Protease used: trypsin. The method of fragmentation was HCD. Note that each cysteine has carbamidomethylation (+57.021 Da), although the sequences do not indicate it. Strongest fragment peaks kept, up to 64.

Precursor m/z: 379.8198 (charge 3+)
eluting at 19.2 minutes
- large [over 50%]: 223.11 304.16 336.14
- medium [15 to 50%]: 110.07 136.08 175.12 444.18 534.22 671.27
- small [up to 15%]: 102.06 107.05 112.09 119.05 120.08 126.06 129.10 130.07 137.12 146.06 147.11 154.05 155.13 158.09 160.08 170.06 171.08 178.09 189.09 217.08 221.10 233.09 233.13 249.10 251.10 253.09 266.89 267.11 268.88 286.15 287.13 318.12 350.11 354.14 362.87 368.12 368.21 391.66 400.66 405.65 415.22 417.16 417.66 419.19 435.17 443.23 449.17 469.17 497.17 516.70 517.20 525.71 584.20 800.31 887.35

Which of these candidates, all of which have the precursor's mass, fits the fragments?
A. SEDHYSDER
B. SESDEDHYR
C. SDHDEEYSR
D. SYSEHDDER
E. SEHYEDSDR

Candidate D. The counts of b and y ions that match are 6 for A, 3 for B, 3 for C, 12 for D and 5 for E.

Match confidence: very high
Marked peaks: y1 +R (175.12), y2 +E (304.16), y3 +D (419.19), y4 +D (534.22), y5 +H (671.27), y5^2 (336.14), y6 +E (800.31), y6^2 (400.66), y7 +S (887.35), y7^2 (444.18), y8^2 +Y (525.71), b2 +SY (251.10), y1-17 (158.09), y2-18 (286.15), y2-17 (287.13), y6-18^2 (391.66), y7-18^2 (435.17), y8-18^2 (516.70), b2-18 (233.09), b4-18 (449.17), a2 (223.11), int SE-28 (189.09), int SE (217.08), int EH-18 (249.10), int HD (253.09), int EH (267.11), int SEH (354.14), int HDD (368.12), int SEHD (469.17), int EHDD (497.17), E immonium (102.06), H immonium (110.07), R-17 immonium (112.09), Y immonium (136.08)